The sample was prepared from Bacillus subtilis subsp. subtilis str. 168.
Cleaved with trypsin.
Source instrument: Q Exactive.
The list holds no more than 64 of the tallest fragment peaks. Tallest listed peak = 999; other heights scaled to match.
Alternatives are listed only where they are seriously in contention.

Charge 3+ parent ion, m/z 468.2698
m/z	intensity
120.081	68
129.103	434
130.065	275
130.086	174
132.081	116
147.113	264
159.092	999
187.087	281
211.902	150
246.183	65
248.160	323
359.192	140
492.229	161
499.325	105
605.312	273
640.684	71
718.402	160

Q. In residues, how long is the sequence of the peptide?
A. 12 amino acid residues.

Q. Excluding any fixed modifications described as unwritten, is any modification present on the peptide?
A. No modification to report.

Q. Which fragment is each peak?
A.
129.10 y1-H2O
130.09 y1-NH3
147.11 y1
159.09 Imm-W
248.16 y2
359.19 y3-H2O
492.23 y4
499.33 b5
605.31 y5
718.40 y6

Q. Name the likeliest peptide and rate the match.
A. KGSLLWLLDETK (confident)

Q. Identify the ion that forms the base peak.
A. The ion observed at m/z 159.092 is Imm-W. It represents the immonium ion of tryptophan.

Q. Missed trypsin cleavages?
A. No cut occurred after K1, so the count is 1.